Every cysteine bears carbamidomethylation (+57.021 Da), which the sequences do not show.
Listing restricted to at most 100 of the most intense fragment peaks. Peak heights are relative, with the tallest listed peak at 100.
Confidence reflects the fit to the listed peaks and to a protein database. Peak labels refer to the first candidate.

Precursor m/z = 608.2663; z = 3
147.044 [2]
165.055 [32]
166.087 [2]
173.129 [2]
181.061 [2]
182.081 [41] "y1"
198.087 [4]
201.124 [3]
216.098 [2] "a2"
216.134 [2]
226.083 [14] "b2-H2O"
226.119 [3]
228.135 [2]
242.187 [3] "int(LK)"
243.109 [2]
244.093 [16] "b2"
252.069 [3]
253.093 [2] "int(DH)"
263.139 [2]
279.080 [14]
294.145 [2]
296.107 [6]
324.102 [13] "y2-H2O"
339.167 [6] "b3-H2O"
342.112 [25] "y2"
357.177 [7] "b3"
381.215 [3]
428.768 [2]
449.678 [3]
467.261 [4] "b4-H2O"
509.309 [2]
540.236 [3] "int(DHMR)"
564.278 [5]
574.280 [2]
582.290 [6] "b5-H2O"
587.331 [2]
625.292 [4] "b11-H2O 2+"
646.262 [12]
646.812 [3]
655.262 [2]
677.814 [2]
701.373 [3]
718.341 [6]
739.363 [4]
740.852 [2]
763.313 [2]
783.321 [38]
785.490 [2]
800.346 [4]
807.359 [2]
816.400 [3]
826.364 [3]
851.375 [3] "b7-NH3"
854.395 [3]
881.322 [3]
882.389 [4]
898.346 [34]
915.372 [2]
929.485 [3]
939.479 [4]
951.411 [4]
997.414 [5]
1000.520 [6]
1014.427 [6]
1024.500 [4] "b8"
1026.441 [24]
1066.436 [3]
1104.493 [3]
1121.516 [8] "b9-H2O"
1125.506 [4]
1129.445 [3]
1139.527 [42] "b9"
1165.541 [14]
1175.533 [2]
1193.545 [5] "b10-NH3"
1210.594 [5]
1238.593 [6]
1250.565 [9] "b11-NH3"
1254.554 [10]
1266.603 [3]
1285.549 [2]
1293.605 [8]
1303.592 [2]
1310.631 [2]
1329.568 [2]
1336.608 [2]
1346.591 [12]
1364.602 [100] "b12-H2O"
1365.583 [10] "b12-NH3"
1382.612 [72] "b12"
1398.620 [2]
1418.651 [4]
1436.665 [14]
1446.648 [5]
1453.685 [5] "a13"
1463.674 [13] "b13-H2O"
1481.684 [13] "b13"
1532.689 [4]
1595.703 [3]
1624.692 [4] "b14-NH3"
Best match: QDLKDHMRDAGDVCY - 0.99
Modified residues: only the fixed ones; Molecular formula: C74H115N23O27S2; Calculated mass: 1821.7774 Da; Matched intensity: 52%; Bonds covered: 7 of 14; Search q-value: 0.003; From protein: Probable splicing factor, arginine/serine-rich 3 (rsp-3, Q9NEW6); Organism: Caenorhabditis elegans; Residues whose order the peaks leave open: Q1-D2, K4-R8, A10-D12

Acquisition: Sample organism: Caenorhabditis elegans. Sample details: strain: syp-4::ha(ie29); gfp::cosa-1(meIs8); genotype: HA-tagged SYP-4, GFP-tagged COSA-1; material: meiotic nuclei from germline; time: young adult (48 hours after L1); medium: peptone-enriched nematode growth medium with E. coli OP50; treatment: bait: anti-HA antibody (SYP-4::HA); extract: anti-HA immunoprecipitation, in-gel digestion. Digestion protease: chymotrypsin.